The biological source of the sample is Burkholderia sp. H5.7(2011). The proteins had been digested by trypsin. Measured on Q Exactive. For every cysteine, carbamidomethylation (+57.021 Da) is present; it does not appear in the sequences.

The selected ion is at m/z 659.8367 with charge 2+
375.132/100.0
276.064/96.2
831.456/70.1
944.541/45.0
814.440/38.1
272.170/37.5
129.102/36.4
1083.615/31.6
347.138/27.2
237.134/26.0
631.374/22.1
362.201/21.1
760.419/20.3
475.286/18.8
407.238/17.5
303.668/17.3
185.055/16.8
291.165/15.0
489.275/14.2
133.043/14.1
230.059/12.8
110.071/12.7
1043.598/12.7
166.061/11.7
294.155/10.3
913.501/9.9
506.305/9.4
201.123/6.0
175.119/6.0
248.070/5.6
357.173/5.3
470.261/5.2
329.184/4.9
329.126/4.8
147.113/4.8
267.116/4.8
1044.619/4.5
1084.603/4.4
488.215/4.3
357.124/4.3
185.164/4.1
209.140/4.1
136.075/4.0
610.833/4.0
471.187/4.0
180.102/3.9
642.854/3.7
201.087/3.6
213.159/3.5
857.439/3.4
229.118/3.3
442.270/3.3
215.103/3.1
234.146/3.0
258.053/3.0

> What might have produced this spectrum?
{"CDVIAEGVIAGSK": 0.99}

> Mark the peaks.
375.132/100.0 b3
276.064/96.2 b2
831.456/70.1 y9
944.541/45.0 y10
814.440/38.1 n/a
272.170/37.5 n/a
129.102/36.4 y1-H2O
1083.615/31.6 n/a
347.138/27.2 a3
237.134/26.0 n/a
631.374/22.1 y7
362.201/21.1 y4
760.419/20.3 y8
475.286/18.8 y5
407.238/17.5 n/a
303.668/17.3 n/a
185.055/16.8 n/a
291.165/15.0 y3
489.275/14.2 n/a
133.043/14.1 a1
230.059/12.8 n/a
110.071/12.7 n/a
1043.598/12.7 y11
166.061/11.7 n/a
294.155/10.3 n/a
913.501/9.9 n/a
506.305/9.4 n/a
201.123/6.0 n/a
175.119/6.0 n/a
248.070/5.6 a2
357.173/5.3 internal AEGV
470.261/5.2 n/a
329.184/4.9 n/a
329.126/4.8 n/a
147.113/4.8 y1
267.116/4.8 n/a
1044.619/4.5 n/a
1084.603/4.4 n/a
488.215/4.3 b4
357.124/4.3 b3-H2O
185.164/4.1 internal VI-CO
209.140/4.1 n/a
136.075/4.0 n/a
610.833/4.0 n/a
471.187/4.0 n/a
180.102/3.9 n/a
642.854/3.7 n/a
201.087/3.6 internal AE
213.159/3.5 internal VI
857.439/3.4 n/a
229.118/3.3 n/a
442.270/3.3 n/a
215.103/3.1 internal DV
234.146/3.0 y2
258.053/3.0 b2-H2O

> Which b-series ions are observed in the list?
b2, b3 and b4.

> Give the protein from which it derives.
Succinate--CoA ligase [ADP-forming] subunit beta (sucC, A0ABN5CS22, Burkholderia cepacia), residues 325 to 337 (other genes whose proteins hold it: 1).

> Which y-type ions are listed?
y1, y2, y3, y4, y5, y7, y8, y9, y10 and y11.